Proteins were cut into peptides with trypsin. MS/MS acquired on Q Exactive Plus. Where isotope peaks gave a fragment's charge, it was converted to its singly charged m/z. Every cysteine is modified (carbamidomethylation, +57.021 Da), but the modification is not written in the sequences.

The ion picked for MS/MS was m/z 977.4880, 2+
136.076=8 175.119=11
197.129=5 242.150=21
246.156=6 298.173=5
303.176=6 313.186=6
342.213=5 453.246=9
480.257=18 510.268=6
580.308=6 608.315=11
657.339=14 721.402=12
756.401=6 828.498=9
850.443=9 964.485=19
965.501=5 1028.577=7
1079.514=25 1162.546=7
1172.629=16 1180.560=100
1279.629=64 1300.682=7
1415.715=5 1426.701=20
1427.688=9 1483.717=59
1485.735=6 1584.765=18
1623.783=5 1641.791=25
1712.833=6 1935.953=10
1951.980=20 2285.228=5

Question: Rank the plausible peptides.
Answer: AGLAGTGFVTDNELQSFAR
ID confidence: 0.99

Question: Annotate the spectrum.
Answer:
m/z 175.12: y1
m/z 242.15: b3
m/z 246.16: y2
m/z 313.19: b4
m/z 453.25: b6-H2O
m/z 480.26: y4
m/z 510.27: b7-H2O
m/z 608.32: y5
m/z 657.34: b8-H2O
m/z 721.40: y6
m/z 756.40: b9-H2O
m/z 850.44: y7
m/z 964.49: y8
m/z 1079.51: y9
m/z 1162.55: y10-H2O
m/z 1180.56: y10
m/z 1279.63: y11
m/z 1426.70: y12
m/z 1483.72: y13
m/z 1584.77: y14
m/z 1623.78: y15-H2O
m/z 1641.79: y15
m/z 1712.83: y16

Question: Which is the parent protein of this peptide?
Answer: Periplasmic chaperone PpiD (F7R07_17600, A0A643EHW2), residues 165 to 183 (other genes whose proteins hold it: 6).